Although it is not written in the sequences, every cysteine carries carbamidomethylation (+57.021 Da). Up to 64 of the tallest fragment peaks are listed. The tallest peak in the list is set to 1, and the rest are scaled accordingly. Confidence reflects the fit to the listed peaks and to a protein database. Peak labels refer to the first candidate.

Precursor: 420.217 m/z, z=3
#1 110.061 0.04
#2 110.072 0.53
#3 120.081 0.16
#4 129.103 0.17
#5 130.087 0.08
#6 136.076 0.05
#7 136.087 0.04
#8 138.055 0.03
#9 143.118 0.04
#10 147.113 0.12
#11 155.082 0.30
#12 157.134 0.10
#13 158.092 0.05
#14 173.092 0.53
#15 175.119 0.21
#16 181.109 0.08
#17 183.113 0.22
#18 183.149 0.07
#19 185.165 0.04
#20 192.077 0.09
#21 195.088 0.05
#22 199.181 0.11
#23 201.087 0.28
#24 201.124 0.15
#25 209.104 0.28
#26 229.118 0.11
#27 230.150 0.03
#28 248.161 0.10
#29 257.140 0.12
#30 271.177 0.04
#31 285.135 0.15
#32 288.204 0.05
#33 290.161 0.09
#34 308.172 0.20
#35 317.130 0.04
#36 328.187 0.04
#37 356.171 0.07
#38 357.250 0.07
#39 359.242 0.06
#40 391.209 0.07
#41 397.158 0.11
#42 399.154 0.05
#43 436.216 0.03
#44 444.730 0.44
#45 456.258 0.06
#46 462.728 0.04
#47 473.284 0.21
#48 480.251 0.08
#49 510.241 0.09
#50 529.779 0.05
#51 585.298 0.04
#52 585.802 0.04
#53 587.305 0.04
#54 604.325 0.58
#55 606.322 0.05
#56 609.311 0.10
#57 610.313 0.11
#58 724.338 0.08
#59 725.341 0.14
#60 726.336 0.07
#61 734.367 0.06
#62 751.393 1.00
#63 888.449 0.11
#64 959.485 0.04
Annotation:
* 110.072 = imm H
* 120.081 = imm F
* 158.092 = y1-NH3
* 173.092 = a2
* 175.119 = y1
* 181.109 = int AH-CO
* 201.087 = b2
* 201.124 = int EV-CO
* 209.104 = int AH
* 229.118 = int EV
* 257.140 = int HF-CO
* 271.177 = y2-NH3
* 285.135 = int HF
* 288.204 = y2
* 308.172 = int VAH
* 317.130 = int MNA
* 356.171 = int AHF
* 359.242 = y3
* 436.216 = y7-NH3²⁺
* 444.730 = y7²⁺
* 456.258 = y4-NH3
* 473.284 = y4
* 480.251 = y8²⁺
* 529.779 = y9²⁺
* 585.298 = y10-H2O²⁺
* 585.802 = y10-H2O²⁺ M+1
* 604.325 = y5
* 734.367 = y6-NH3
* 751.393 = y6
* 888.449 = y7
* 959.485 = y8
Sequences that fit: {"AEVAHFMNALR": 0.99}
PTMs: none
Calculated mass: 1257.6288 Da
Intensity explained: 67%
Stretches of unproven order: A1-E2

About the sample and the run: Derived from Homo sapiens. Which fragmentation method? HCD.